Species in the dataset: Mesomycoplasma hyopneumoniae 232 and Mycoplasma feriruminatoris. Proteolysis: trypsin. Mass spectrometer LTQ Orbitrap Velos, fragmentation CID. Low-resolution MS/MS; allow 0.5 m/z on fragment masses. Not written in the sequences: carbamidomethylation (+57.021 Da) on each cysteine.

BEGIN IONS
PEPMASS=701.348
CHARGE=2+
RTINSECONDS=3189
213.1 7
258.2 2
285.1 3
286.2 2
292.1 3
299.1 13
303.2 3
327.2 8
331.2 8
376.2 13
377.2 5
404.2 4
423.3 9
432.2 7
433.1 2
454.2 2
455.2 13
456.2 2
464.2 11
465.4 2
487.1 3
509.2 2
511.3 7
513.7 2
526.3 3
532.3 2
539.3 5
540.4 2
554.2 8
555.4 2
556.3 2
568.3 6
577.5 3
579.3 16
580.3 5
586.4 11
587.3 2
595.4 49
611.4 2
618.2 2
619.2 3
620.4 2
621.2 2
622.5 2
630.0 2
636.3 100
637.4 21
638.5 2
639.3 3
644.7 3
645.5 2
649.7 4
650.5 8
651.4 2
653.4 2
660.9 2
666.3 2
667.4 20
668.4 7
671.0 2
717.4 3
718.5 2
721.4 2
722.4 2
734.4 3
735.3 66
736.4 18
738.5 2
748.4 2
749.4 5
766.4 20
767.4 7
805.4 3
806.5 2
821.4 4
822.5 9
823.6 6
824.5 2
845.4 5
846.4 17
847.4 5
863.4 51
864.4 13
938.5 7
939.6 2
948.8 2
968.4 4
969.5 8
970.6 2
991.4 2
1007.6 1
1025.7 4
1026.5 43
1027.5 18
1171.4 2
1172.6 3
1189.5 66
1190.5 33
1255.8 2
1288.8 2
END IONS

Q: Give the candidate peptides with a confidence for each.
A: LVYYQVGDSTEK
Est. probability: 0.99

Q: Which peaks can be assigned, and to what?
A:
m/z 636.3: y6
m/z 735.3: y7
m/z 1189.5: y10
m/z 863.4: y8
m/z 595.4: y10 2+
m/z 1026.5: y9
m/z 1190.5: y10 13C
m/z 637.4: y6 13C
m/z 667.4: b5
m/z 766.4: b6
m/z 1027.5: y9 13C
m/z 736.4: y7 13C
m/z 846.4: y8-NH3
m/z 579.3: y5
m/z 864.4: y8 13C
m/z 376.2: b3
m/z 464.2: y4
m/z 586.4: y10-H2O 2+
m/z 423.3: y8-H2O 2+
m/z 432.2: y8 2+
m/z 213.1: b2
m/z 668.4: b5 13C
m/z 511.3: a4
m/z 938.5: b8
m/z 767.4: b6 13C
m/z 539.3: b4
m/z 749.4: b6-NH3
m/z 845.4: y8-H2O
m/z 377.2: y3
m/z 847.4: y8-NH3 13C
m/z 580.3: y5 13C
m/z 619.2: y6-NH3
m/z 805.4: b7-H2O
m/z 1172.6: y10-NH3
m/z 639.3: a5
m/z 748.4: b6-H2O
m/z 618.2: y6-H2O
m/z 513.7: y9 2+
m/z 806.5: b7-H2O 13C
m/z 939.6: b8 13C
m/z 465.4: y4 13C
m/z 540.4: b4 13C

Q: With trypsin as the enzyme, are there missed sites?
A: No missed sites.

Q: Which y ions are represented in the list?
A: y3, y4, y5, y6, y7, y8, y9 and y10.

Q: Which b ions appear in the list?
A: b2, b3, b4, b5, b6 and b8.

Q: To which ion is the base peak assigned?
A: The identity of the m/z 636.3 peak is y6: the last 6 residues (GDSTEK), charge 1+.